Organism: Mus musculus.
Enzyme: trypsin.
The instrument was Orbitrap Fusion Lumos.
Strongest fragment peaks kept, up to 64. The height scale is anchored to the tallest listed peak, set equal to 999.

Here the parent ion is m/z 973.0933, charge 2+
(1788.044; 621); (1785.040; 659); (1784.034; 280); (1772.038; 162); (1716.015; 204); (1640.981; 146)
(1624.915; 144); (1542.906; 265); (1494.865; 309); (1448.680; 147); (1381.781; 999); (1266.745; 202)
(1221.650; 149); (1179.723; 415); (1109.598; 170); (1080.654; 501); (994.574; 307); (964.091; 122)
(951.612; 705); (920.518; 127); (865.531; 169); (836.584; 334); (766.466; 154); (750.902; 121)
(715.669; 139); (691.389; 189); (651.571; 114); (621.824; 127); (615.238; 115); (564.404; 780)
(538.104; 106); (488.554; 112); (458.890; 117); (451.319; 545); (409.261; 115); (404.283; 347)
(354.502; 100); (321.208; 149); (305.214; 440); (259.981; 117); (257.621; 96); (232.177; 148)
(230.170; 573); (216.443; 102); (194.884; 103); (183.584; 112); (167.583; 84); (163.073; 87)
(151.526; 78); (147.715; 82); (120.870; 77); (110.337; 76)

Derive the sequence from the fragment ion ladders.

The precursor is at m/z 973.0933, its charge is 2+, and its neutral mass is 1944.172 Da.

y series | from C-terminus | start H2O + H+ (19.018):
y1 451.319: +432.301 = K(+304.21)
y2 564.404: +113.085 = L/I
y4 766.466: +202.062 = a gap that fits A + M, or C + V, or D + S (order open)
y5 865.531: +99.065 = V
y6 994.574: +129.043 = E
y7 1109.598: +115.024 = D
What remains between the final y ion and the whole peptide (MH+)? 835.58 = a gap that fits K(+304.21) + V, after taking off the terminal +304.21 (order open)

Here is the b series, read from the N-terminus and starting from a proton (1.007):
b1 404.283: +403.276 = V with the terminal +304.21
b2 836.584: +432.301 = K(+304.21)
b3 951.612: +115.028 = D
b4 1080.654: +129.042 = E
b5 1179.723: +99.069 = V
b6 1266.745: +87.022 = S
b7 1381.781: +115.036 = D
b8 1494.865: +113.084 = L/I
Gap from the last b ion to MH+ - H2O: 432.30 = K(+304.21)

This spectrum was matched to (+304.21)-VK(+304.21)DEVSDLK(+304.21), which has a computed mass of 1944.171 Da. Telling L from I takes more than these masses.

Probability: 0.99
Fragment matches: y1 +K(+304.21) 451.319; y2 +L 564.404; y4 +SD 766.466; y5 +V 865.531; y6 +E 994.574; y7 +D 1109.598; b1 +(+304.21)-V 404.283; b2 +K(+304.21) 836.584; b3 +D 951.612; b4 +E 1080.654; b5 +V 1179.723; b6 +S 1266.745; b7 +D 1381.781; b7^2 691.389; b8 +L 1494.865; p-H2O^2 964.091; whole tag 305.214